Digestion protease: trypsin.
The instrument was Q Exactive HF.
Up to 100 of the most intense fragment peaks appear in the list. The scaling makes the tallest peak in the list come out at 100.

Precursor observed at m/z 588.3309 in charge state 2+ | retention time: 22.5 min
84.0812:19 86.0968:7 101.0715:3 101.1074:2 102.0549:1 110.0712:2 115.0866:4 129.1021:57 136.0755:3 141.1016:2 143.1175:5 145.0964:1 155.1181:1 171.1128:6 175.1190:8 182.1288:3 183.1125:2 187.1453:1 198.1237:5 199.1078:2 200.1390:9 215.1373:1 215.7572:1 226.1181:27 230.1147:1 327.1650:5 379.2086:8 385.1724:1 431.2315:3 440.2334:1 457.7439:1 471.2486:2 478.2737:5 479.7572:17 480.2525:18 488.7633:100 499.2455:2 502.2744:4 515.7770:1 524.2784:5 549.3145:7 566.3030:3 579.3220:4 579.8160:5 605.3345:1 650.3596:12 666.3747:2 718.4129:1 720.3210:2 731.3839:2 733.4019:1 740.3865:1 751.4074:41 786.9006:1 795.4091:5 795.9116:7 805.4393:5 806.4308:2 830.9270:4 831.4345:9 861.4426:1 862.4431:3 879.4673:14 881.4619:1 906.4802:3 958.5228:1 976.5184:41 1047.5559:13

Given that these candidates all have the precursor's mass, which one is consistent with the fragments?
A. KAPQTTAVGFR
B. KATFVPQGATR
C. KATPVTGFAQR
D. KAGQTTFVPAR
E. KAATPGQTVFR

A; KAPQTTAVGFR. Matched b and y fragment ions: 13 for A, 6 for B, 6 for C, 6 for D and 7 for E.

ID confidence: confident
Fragment matches: 84.0812 imm(K-17); 101.0715 imm(Q); 101.1074 a1; 143.1175 int AV-28; 171.1128 int AV; 175.1190 y1; 182.1288 b2-18; 183.1125 b2-17; 198.1237 int PQ-28; 200.1390 b2; 226.1181 int PQ; 230.1147 int QT; 327.1650 int PQT; 379.2086 y3; 431.2315 y8-18^2; 440.2334 y8^2; 478.2737 y4; 479.7572 y9-18^2; 480.2525 y9-17^2; 488.7633 y9^2; 524.2784 y10^2; 549.3145 y5; 579.3220 p-18^2; 579.8160 p-17^2; 650.3596 y6; 733.4019 y7-18; 751.4074 y7; 862.4431 y8-17; 879.4673 y8; 976.5184 y9; 1047.5559 y10